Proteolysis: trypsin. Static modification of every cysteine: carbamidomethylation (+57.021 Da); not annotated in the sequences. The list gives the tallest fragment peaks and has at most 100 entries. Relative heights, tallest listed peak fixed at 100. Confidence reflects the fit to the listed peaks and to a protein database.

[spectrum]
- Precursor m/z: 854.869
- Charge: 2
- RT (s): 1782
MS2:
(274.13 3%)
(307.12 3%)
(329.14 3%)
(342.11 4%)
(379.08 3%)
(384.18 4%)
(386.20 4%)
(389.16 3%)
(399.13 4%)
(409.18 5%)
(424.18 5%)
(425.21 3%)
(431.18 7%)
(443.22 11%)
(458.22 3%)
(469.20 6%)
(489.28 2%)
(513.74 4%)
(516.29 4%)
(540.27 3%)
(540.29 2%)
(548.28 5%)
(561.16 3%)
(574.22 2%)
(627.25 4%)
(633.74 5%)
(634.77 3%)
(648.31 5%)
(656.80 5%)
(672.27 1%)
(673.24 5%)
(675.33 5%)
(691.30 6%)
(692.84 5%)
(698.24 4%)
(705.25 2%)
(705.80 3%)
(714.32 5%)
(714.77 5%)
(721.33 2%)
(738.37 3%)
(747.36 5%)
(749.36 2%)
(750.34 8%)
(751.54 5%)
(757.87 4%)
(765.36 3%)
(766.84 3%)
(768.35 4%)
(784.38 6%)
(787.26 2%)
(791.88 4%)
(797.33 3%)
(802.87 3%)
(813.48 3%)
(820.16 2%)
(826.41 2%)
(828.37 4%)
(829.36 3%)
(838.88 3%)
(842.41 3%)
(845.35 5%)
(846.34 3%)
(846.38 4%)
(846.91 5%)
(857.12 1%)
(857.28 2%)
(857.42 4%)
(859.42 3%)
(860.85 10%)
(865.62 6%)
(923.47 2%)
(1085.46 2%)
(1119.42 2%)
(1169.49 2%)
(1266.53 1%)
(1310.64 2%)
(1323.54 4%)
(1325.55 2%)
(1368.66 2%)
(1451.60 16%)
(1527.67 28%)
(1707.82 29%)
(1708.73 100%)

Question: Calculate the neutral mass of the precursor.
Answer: The m/z less the proton mass (1.00728), all multiplied by 2, is 1707.723 Da.

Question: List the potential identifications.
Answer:
* SAVQGPPERDLCGCY	99%

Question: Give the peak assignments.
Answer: 342.11 = y(2), 399.13 = y(3), 787.26 = y(6), 1169.49 = y(9), 1266.53 = y(10), 1323.54 = y(11), 1451.60 = y(12), 386.20 = b(4), 443.22 = b(5), 540.27 = b(6), 1310.64 = b(12), 1527.67 = b(14), 766.84 = y(13)-H2O++, 425.21 = b(5)-H2O, 1708.73 = precursor

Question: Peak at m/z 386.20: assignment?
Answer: Ion: b(4). m/z: 386.20. Corresponds to the first 4 residues (SAVQ), charge 1+.